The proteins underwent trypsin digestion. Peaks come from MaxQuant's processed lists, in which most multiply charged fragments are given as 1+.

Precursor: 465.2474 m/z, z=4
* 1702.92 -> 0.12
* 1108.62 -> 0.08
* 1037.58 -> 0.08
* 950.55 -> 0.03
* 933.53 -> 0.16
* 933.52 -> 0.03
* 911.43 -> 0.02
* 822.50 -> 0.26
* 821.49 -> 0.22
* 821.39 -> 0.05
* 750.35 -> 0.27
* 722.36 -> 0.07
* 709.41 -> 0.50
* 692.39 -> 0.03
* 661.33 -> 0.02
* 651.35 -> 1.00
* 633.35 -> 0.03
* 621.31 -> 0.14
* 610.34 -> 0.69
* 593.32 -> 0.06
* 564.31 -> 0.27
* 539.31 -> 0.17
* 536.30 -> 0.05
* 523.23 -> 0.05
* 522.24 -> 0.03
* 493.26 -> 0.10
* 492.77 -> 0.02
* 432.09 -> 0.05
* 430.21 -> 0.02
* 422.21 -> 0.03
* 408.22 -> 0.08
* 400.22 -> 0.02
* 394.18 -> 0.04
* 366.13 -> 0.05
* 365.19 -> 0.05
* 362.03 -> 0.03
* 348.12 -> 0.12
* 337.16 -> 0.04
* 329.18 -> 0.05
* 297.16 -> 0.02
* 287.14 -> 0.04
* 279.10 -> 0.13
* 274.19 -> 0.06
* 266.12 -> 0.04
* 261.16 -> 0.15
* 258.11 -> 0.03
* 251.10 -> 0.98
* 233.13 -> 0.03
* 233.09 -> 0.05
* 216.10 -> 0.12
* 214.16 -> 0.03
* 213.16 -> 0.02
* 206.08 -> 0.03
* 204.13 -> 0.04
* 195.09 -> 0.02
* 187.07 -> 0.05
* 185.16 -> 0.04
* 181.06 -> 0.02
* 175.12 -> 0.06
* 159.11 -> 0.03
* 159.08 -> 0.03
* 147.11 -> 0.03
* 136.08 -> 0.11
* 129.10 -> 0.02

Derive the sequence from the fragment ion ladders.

From precursor m/z 465.2474 and charge 4+, the neutral mass comes to 1856.960 Da.

Series: y; read from: C-terminus; start: water plus a proton (19.018):
y1 175.12: +156.10 = R
y2 274.19: +99.07 = V
y4 539.31: +265.12 = a gap (could be H + Q, in either order)
y5 610.34: +71.03 = A
y6 709.41: +99.07 = V
y7 822.50: +113.09 = L/I
y8 950.55: +128.05 = Q
y9 1037.58: +87.03 = S
y10 1108.62: +71.04 = A
Going from the last y ion to the whole peptide (MH+): 749.35 = an open gap

b ions in order from the N-terminus, measured from a proton (1.007):
b? 365.19: +364.18 = an open gap
b? 422.21: +57.02 = G
b? 493.26: +71.05 = A
b? 621.31: +128.05 = a gap (could be Q, or A + G, in either order)
b? 750.35: +129.04 = E
b? 821.39: +71.04 = A

The steps fix <364.18>GA<128.05>EASQLVA<265.12>VR, where a mass stands for residues that they leave open. L = Leu or Ile.

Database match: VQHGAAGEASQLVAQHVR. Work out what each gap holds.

364.18 Da is VQH, whose residues add up to 364.186.
128.05 Da is AG, whose residues add up to 128.059.
265.12 Da is QH, whose residues add up to 265.117.
The whole peptide comes to 1856.961 Da, against 1856.960 measured.

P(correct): 99%
Identified fragments: y1 (175.12), internal AGE (258.11), internal HGA (266.12), y2 (274.19), internal ASQ (287.14), y5-NH3++ (297.16), internal SQL (329.18), internal AQH (337.16), b3 (365.19), internal ASQL (400.22), b4 (422.21), b5 (493.26), y4 (539.31), y5-NH3 (593.32), y5 (610.34), b7 (621.31), y6-NH3 (692.39), y6 (709.41), a8 (722.36), b8 (750.35), b9 (821.39), y7 (822.50), y8-NH3 (933.53), y8 (950.55), y9 (1037.58), y10 (1108.62)